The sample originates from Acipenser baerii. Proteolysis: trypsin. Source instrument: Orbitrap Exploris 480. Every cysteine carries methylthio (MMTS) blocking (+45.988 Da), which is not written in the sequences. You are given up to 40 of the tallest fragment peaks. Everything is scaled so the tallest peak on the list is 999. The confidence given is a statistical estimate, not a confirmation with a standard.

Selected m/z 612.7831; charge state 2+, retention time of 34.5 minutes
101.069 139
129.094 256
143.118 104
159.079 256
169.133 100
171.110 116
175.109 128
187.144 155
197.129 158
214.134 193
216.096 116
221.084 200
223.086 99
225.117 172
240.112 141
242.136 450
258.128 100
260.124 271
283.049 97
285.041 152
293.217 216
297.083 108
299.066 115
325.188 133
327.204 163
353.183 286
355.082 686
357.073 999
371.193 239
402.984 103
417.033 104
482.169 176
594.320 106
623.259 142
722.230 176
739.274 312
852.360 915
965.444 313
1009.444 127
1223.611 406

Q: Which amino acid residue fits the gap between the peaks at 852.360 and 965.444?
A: The gap comes to 113.084. The residue that fits is leucine or isoleucine (L/I), residue mass 113.084.

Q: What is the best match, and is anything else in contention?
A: TGTILQEGCEK
Match probability: 99%

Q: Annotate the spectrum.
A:
m/z 260.124: b3
m/z 353.183: LQE-H2O internal
m/z 371.193: LQE internal
m/z 482.169: y4
m/z 739.274: y6
m/z 852.360: y7
m/z 965.444: y8

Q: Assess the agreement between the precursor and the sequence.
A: Calculated m/z: 612.7836; error: -0.8 ppm.

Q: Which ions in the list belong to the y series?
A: y4, y6, y7 and y8.

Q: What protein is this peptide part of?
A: Succinate dehydrogenase [ubiquinone] flavoprotein subunit, mitochondrial (EOD39_7167, A0A444U7Z3, Acipenser ruthenus), residues 559 to 569.

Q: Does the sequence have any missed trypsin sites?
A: Missed sites: 0.